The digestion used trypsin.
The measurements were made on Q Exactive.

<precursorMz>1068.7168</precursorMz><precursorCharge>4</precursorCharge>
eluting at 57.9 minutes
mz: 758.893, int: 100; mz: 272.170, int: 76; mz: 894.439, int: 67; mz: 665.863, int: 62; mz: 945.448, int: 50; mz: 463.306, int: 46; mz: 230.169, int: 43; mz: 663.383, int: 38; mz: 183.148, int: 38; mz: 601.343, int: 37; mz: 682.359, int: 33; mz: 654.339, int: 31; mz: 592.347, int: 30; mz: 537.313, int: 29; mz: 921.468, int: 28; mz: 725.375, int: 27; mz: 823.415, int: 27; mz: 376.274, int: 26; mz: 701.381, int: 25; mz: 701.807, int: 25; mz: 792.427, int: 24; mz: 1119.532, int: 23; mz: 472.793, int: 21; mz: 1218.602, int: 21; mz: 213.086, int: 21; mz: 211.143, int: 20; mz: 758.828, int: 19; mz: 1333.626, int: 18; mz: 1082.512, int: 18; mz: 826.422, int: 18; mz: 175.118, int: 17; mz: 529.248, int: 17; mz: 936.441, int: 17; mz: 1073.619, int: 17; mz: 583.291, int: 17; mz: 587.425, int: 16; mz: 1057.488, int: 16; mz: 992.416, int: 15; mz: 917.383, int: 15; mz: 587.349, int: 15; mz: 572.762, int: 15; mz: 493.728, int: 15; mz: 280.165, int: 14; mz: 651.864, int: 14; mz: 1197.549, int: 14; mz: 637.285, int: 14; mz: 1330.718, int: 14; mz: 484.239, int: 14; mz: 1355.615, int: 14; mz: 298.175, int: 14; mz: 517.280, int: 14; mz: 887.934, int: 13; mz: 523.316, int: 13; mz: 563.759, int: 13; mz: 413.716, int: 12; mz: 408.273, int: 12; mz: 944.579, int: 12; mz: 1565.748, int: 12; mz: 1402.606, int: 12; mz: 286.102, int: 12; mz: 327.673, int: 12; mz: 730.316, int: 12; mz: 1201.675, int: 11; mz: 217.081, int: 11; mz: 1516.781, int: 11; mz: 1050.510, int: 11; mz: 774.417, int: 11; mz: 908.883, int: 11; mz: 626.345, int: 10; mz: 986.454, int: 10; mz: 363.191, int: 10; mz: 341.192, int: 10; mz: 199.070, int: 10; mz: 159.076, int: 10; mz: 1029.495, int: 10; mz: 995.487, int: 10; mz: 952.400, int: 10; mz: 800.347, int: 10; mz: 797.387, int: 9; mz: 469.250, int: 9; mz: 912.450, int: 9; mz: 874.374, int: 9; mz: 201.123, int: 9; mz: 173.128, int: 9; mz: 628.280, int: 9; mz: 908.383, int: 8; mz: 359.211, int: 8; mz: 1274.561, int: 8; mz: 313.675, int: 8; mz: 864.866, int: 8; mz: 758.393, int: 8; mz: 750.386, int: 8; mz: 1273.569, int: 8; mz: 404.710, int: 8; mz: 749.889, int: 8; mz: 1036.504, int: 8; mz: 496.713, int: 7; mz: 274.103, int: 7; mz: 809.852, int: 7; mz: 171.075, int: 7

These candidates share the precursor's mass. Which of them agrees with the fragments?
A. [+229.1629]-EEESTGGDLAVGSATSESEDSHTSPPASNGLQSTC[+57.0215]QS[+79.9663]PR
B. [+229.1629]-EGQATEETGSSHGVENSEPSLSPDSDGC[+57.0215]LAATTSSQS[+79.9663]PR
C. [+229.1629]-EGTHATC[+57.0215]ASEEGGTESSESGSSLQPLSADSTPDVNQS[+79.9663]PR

Result: C, [+229.1629]-EGTHATC[+57.0215]ASEEGGTESSESGSSLQPLSADSTPDVNQS[+79.9663]PR. b and y ion matches: 3 for A, 3 for B and 24 for C.

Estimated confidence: 0.99
Fragment annotation: {"175.118": "y1", "272.170": "y2", "992.416": "y8", "496.713": "y8^2", "359.211": "b1", "517.280": "b3", "654.339": "b4", "327.673": "b4^2", "725.375": "b5", "363.191": "b5^2", "826.422": "b6", "413.716": "b6^2", "986.454": "b7", "493.728": "b7^2", "1057.488": "b8", "529.248": "b8^2", "572.762": "b9^2", "1273.569": "b10", "637.285": "b10^2", "1402.606": "b11", "701.807": "b11^2", "730.316": "b12^2", "758.828": "b13^2", "917.383": "b16^2", "341.192": "y3-98", "469.250": "y4-98", "583.291": "y5-98", "682.359": "y6-98", "797.387": "y7-98", "894.439": "y8-98", "995.487": "y9-98", "1082.512": "y10-98", "1197.549": "y11-98", "1355.615": "y13-98", "1565.748": "y15-98", "404.710": "b6-18^2", "563.759": "b9-18^2", "628.280": "b10-18^2", "800.347": "b14-18^2", "864.866": "b15-18^2", "908.383": "b16-18^2", "626.345": "a4", "1029.495": "a8", "274.103": "internal ESG", "280.165": "internal PLS-18", "298.175": "internal PLS", "484.239": "internal PLSAD", "230.169": "intact tag", "908.883": "b16-18^2 isotope"}